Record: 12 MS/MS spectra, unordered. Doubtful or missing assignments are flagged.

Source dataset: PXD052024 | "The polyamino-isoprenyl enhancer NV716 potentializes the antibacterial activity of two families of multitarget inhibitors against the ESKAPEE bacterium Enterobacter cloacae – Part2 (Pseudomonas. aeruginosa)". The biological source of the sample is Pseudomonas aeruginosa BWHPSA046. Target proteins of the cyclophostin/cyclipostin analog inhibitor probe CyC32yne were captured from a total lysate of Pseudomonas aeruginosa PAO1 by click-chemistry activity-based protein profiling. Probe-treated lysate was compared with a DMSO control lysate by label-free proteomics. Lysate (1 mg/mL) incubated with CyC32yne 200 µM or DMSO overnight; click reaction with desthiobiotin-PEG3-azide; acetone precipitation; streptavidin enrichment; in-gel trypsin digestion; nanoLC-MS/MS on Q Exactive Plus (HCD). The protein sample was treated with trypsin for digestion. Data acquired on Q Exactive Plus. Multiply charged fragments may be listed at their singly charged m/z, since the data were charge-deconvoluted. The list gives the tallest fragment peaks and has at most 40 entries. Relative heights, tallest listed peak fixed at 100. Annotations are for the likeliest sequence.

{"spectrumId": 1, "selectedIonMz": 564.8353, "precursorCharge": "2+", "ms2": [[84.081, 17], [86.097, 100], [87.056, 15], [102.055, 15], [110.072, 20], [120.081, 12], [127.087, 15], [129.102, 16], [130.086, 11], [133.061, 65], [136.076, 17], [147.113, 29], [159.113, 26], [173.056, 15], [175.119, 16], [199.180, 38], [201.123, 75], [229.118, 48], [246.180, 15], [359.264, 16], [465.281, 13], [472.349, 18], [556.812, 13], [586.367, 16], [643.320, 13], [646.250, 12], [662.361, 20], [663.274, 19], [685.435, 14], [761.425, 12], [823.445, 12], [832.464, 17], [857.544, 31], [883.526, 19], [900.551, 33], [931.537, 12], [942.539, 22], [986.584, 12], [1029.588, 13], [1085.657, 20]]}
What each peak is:
147.11 y1+
246.18 y2+
359.26 y3+
472.35 y4+
900.55 y7+
1029.59 y8+
229.12 b2+
129.10 y1-H2O+
130.09 y1-NH3+
883.53 y7-NH3+
201.12 a2+
84.08 K-NH3 immonium
86.10 L/I immonium
102.06 E immonium
Match: VEEQK(carb)LLVK (confidence 90%)
Mods: carbamylation on K5 | Formula: C50H89N13O16 | Mass error: +0.9 ppm | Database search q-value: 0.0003 | Protein: Beta sliding clamp (dnaN, Q9I7C4)

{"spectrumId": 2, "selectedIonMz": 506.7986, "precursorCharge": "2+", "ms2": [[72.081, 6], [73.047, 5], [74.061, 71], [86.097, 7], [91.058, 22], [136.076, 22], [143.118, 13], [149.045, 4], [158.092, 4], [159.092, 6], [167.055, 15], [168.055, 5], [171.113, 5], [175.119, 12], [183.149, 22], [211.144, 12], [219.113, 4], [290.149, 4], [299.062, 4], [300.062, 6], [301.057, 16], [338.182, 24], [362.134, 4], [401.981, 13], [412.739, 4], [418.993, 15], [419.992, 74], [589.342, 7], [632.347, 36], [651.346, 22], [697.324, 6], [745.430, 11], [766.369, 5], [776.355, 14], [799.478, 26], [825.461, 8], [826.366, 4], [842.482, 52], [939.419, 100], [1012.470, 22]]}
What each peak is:
175.12 y1+
632.35 y5+
745.43 y6+
842.48 y7+
171.11 b2+
158.09 y1-NH3+
825.46 y7-NH3+
412.74 y7-H2O++
143.12 a2+
72.08 V immonium
86.10 L/I immonium
Match: AVPLSAQK(carb)R (confidence 85%)
Mods: carbamylation on K8 | Formula: C43H77N15O13 | Mass error: +0.1 ppm | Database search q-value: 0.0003 | Protein: Arginine N-succinyltransferase subunit beta (aruG, P80358)

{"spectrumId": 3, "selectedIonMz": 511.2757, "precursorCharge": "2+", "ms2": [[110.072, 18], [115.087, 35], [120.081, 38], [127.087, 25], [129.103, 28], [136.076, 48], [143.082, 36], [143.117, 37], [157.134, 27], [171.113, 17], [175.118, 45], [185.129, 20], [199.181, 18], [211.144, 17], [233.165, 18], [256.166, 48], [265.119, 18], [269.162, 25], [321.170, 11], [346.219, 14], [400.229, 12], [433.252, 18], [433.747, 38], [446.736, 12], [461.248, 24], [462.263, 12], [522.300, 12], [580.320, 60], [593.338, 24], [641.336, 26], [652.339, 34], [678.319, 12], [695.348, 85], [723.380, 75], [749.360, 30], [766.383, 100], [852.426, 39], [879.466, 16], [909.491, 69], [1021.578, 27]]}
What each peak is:
175.12 y1+
346.22 y2+
433.25 y3+
580.32 y4+
695.35 y5+
766.38 y6+
879.47 y7+
143.08 b2+
256.17 b3+
678.32 y5-NH3+
749.36 y6-NH3+
115.09 a2+
157.13 int. AL-CO
185.13 int. AL
120.08 F immonium
Match: AALADFSK(carb)R (confidence 90%)
Mods: carbamylation on K8 | Formula: C44H72N14O14 | Mass error: +1.6 ppm | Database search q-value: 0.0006 | Protein: Ditrans,polycis-undecaprenyl-diphosphate synthase ((2E,6E)-farnesyl-diphosphate specific) (uppS, Q9HXY2)

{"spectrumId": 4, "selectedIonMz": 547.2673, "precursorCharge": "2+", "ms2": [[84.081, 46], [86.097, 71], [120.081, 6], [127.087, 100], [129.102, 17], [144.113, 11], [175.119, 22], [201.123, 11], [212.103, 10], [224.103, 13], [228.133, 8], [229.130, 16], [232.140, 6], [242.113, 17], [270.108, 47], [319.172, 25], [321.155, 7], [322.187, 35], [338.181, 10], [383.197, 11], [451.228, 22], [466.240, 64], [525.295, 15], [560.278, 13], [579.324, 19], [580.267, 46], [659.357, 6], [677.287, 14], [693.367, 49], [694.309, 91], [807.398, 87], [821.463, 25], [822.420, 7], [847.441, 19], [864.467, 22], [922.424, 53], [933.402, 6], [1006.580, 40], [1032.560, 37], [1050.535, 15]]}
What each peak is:
175.12 y1+
322.19 y2+
451.23 y3+
580.27 y4+
694.31 y5+
807.40 y6+
922.42 y7+
677.29 y5-NH3+
270.11 b2-NH3+
383.20 b3-NH3+
144.11 a1+
228.13 int. LN
86.10 L/I immonium
120.08 F immonium
Match: K(carb)DLNEEFR (confidence 60%) or (carb)-KDLNEEFR (confidence 30%)
The doubt is over which residue is modified.
Protein: DNA-directed RNA polymerase subunit beta (rpoB, Q51561)

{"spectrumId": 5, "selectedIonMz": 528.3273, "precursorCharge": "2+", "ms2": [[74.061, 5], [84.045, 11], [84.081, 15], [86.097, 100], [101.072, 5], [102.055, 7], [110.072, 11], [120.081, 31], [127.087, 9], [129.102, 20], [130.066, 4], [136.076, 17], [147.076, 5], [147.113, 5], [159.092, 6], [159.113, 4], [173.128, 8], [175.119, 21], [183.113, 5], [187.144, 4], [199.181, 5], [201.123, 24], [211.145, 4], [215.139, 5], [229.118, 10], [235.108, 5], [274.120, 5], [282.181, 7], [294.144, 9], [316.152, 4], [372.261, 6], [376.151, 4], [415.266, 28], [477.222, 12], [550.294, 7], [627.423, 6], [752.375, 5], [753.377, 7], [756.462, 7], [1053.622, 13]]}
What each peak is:
147.11 y1+
415.27 y3+
627.42 y5+
756.46 y6+
201.12 b2+
129.10 y1-H2O+
183.11 b2-H2O+
282.18 b3-H2O+
173.13 a2+
211.15 int. LP
229.12 int. VE
316.15 int. SVE
84.05 E-H2O immonium
84.08 K-NH3 immonium
86.10 L/I immonium
102.06 E immonium
Match: LSVEVLPK(carb)K (confidence 90%)
Mods: carbamylation on K8 | Formula: C48H86N12O14 | Mass error: +1.3 ppm | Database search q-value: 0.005 | Protein: Adenosylhomocysteinase (ahcY, Q9I685)

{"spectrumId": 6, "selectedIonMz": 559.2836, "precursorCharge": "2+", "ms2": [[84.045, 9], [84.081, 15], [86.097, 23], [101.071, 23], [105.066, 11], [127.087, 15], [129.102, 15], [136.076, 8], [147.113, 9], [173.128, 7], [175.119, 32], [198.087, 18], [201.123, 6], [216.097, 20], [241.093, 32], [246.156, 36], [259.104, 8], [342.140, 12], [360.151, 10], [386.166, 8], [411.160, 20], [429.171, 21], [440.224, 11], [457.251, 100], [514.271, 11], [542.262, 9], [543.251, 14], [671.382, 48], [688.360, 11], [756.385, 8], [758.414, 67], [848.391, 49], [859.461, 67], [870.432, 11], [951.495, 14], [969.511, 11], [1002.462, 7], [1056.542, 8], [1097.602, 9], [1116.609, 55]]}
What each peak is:
175.12 y1+
457.25 y4+
671.38 y6+
758.41 y7+
859.46 y8+
259.10 b2+
360.15 b3+
440.22 y4-NH3+
969.51 y9-H2O+
241.09 b2-H2O+
342.14 b3-H2O+
429.17 b4-H2O+
173.13 int. SL-CO
201.12 int. SL
84.05 Q-NH3 immonium
86.10 L/I immonium
101.07 Q immonium
Match: (carb)-SQTSLTPGQR (confidence 90%)
Mods: carbamylation on the N-terminus | Formula: C44H76N16O18 | Mass error: +0.3 ppm | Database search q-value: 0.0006 | Protein: 2-methylisocitrate lyase (prpB, A0A0C6FFS5)

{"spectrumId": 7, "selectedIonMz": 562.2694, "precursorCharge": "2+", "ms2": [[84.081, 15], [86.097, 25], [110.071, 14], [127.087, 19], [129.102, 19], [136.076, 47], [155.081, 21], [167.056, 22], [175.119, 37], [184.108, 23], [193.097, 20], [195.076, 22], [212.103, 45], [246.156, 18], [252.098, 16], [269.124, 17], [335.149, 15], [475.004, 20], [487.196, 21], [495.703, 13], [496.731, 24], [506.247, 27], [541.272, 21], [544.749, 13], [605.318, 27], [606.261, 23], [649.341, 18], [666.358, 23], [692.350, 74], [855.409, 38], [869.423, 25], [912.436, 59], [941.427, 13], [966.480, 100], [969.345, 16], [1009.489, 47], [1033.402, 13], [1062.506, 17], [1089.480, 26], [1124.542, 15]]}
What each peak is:
175.12 y1+
335.15 y2+
506.25 y3+
605.32 y4+
692.35 y5+
855.41 y6+
912.44 y7+
1009.49 y8+
212.10 b2+
269.12 b3+
496.73 y8-NH3++
195.08 b2-NH3+
252.10 b3-NH3+
184.11 a2+
127.09 int. PG-CO
155.08 int. PG
136.08 Y immonium
Match: NPGYSVK(carb)C(cam)R (confidence 90%)
Mods: carbamylation on K7 and carbamidomethylation on C8 | Formula: C46H74N16O15S | Mass error: +0.2 ppm | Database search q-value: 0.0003

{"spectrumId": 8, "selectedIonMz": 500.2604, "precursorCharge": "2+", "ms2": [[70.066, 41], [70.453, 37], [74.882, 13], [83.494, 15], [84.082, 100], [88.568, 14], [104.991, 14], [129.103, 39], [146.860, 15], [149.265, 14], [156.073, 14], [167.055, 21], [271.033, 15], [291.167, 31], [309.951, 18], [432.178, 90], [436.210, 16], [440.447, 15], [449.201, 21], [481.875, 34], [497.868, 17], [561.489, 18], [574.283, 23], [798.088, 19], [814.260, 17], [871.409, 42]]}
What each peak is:
291.17 y3+
574.28 y6+
871.41 y9+
436.21 y9++
129.10 y1-H2O+
70.07 P immonium
84.08 K-NH3 immonium
Match: KPEAPADSGK (confidence 65%)

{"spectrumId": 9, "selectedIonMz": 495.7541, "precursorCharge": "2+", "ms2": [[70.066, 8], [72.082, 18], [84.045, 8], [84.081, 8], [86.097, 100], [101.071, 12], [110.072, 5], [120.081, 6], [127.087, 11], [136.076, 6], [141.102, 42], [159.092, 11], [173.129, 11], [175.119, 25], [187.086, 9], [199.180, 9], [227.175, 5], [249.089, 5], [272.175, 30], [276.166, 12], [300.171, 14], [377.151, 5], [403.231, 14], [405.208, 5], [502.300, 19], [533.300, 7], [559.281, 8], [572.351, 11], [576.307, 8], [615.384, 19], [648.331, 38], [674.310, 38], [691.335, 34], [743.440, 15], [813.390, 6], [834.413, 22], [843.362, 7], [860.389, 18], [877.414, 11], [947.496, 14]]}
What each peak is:
175.12 y1+
276.17 y2+
405.21 y3+
576.31 y4+
691.34 y5+
877.41 y6+
300.17 b2+
559.28 y4-NH3+
674.31 y5-NH3+
860.39 y6-NH3+
272.18 a2+
84.05 E-H2O immonium
86.10 L/I immonium
159.09 W immonium
Match: LWDK(carb)ETR (confidence 90%)
Mods: carbamylation on K4 | Formula: C43H67N13O14 | Mass error: +0.6 ppm | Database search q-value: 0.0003 | Protein: Phosphoribosylaminoimidazole-succinocarboxamide synthase (purC, Q9I4W0)

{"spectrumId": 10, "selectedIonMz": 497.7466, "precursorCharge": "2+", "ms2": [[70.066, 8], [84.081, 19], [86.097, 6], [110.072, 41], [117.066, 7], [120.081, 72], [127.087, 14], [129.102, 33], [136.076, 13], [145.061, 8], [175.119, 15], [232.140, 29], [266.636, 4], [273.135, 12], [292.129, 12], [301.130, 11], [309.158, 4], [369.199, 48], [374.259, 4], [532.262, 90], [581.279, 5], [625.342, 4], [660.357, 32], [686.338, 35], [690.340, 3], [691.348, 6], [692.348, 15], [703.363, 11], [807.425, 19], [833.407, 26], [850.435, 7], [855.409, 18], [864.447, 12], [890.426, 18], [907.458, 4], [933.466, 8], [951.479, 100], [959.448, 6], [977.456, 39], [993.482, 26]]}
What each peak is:
175.12 y1+
232.14 y2+
369.20 y3+
532.26 y4+
266.64 y4++
703.36 y5+
850.44 y6+
907.46 y7+
145.06 b2+
292.13 b3+
686.34 y5-NH3+
833.41 y6-NH3+
890.43 y7-NH3+
117.07 a2+
273.14 int. YH-CO
301.13 int. YH
110.07 H immonium
120.08 F immonium
136.08 Y immonium
Match: SGFK(carb)YHGR (confidence 90%)
Mods: carbamylation on K4 | Formula: C44H63N15O12 | Mass error: +0.6 ppm | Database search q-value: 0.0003 | Protein: Large ribosomal subunit protein uL18 (rplR, Q9HWF1)

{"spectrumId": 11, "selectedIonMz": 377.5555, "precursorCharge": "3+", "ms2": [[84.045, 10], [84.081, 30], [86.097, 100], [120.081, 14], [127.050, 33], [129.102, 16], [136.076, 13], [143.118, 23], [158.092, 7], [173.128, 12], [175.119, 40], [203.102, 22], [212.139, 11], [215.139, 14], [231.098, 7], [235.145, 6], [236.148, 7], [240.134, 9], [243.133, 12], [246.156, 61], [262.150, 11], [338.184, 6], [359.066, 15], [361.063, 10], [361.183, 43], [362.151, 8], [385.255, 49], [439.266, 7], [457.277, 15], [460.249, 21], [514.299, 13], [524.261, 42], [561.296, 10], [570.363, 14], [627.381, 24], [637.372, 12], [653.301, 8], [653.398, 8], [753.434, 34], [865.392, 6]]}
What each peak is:
175.12 y1+
246.16 y2+
361.18 y3+
460.25 y4+
561.30 y5+
457.28 b5+
570.36 b6+
158.09 y1-NH3+
439.27 b5-H2O+
653.40 b7-H2O+
215.14 int. LT
84.08 K-NH3 immonium
86.10 L/I immonium
Match: KLGASLTVN(deam)AR (confidence 99%)
Mods: deamidation on N9 | Formula: C48H87N15O16 | Mass error: -0.8 ppm | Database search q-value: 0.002

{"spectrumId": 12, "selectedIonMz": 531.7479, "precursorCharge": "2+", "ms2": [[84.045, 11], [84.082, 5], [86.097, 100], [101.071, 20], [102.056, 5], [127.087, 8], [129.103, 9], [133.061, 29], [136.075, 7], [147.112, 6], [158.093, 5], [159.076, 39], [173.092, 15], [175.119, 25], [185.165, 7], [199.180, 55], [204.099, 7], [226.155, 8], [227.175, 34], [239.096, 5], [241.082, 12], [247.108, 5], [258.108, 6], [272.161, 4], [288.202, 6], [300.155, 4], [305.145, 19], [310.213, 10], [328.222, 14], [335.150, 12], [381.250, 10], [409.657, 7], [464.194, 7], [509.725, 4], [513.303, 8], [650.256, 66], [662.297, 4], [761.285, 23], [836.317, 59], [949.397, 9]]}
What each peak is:
175.12 y1+
335.15 y2+
464.19 y3+
650.26 y5+
836.32 y6+
949.40 y7+
227.18 b2+
158.09 y1-NH3+
409.66 y6-H2O++
199.18 a2+
272.16 int. LE(cam)-CO
300.16 int. LE(cam)
84.05 E-H2O immonium
86.10 L/I immonium
102.06 E immonium
Match: LLE(cam)GEEC(cam)R (confidence 75%)